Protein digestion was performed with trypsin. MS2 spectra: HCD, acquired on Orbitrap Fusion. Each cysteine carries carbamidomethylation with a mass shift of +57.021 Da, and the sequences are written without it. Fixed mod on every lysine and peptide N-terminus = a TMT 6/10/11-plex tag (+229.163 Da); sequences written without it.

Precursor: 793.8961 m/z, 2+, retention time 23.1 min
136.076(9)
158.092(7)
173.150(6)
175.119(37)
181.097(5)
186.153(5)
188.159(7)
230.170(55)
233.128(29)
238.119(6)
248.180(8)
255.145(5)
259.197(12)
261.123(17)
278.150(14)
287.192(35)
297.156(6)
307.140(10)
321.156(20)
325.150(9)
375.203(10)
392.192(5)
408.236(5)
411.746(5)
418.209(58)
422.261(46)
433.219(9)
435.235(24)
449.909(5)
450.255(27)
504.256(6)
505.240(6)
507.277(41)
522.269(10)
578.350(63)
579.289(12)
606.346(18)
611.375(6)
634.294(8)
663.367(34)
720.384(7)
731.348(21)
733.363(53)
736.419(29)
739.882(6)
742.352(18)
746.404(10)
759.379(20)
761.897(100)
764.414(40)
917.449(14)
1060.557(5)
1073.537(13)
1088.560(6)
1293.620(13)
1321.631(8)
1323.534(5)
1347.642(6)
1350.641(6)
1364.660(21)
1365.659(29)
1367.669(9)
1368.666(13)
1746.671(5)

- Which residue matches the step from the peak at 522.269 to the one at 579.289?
  The residue matching the gap of 57.020 is glycine (G), residue mass 57.021.

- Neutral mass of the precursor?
  First m/z − 1.00728, then × 2: 1585.778 Da.

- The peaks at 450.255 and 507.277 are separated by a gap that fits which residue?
  Gap of 57.022 observed, consistent with residue mass 57.021 for glycine (G).

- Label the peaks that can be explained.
  y1: 175.12
y3: 435.24
y4: 522.27
y5: 579.29
b1: 287.19
b2: 450.26
b3: 507.28
b4: 606.35
b5: 663.37
b6: 764.41
y1-NH3: 158.09
y2-NH3: 321.16
y3-NH3: 418.21
y4-H2O: 504.26
y4-NH3: 505.24
y7-CH4SO: 759.38
y9-CH4SO: 917.45
y11-CH4SO: 1073.54
b6-H2O: 746.40
b10-CH4SO: 1088.56
a1: 259.20
a2: 422.26
a4: 578.35
a6: 736.42
precursor-CH4SO²⁺: 761.90
immonium Y: 136.08
whole tag: 230.17

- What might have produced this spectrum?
  - GYGVGTPM(+15.99)GSPYR (almost certain)

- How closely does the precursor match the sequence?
  The calculated m/z equals 793.8954; accordingly, the error equals +0.9 ppm.

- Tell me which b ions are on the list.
  b1, b2, b3, b4, b5 and b6.

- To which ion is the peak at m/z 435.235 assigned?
  m/z 435.235 is assigned as y3, that is, the last 3 residues (PYR), charge 1+.

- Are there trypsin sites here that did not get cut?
  No missed sites.